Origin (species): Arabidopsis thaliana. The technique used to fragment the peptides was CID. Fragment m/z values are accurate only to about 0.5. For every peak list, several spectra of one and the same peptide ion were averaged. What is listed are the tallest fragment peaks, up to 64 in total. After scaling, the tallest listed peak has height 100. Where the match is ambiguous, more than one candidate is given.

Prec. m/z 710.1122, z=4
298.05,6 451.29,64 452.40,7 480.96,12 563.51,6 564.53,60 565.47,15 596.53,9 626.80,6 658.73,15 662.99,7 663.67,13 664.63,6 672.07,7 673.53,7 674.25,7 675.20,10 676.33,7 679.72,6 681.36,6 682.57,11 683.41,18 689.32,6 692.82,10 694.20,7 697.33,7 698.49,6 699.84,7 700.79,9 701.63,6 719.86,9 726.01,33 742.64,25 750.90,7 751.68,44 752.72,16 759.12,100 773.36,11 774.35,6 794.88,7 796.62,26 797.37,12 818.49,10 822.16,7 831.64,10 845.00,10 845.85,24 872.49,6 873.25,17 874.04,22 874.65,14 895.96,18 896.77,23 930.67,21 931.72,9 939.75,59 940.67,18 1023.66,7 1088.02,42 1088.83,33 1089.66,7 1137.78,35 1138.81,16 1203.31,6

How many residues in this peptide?
A total of 20 residues.

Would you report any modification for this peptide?
Yes. Mods: an iTRAQ 8-plex tag on the N-terminus, carbamidomethylation on C1, carbamidomethylation on C12 and an iTRAQ 8-plex tag on K20.

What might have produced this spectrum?
- [+304.2054]-C[+57.0215]DELVEHGASVC[+57.0215]ESPAEVIK[+304.2054] (99%)

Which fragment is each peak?
451.29: y1
564.53: y2
663.67: y3
480.96: y6^2
797.37: y12^2
658.73: b9^2
751.68: b11^2
831.64: b12^2
895.96: b13^2
939.75: b14^2
1023.66: b16^2
1088.02: b17^2
1137.78: b18^2
742.64: b11-H2O^2
930.67: b14-H2O^2
681.36: a3
452.40: y1+i
565.47: y2+i
664.63: y3+i

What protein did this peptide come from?
Glyoxylate/succinic semialdehyde reductase 1 (GLYR1, Q9LSV0), residues 36 to 55.

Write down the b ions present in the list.
b9, b11, b12, b13, b14, b16, b17 and b18.

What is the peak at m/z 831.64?
You are looking at b12^2 at m/z 831.64, which corresponds to the first 12 residues (CDELVEHGASVC), charge 2+.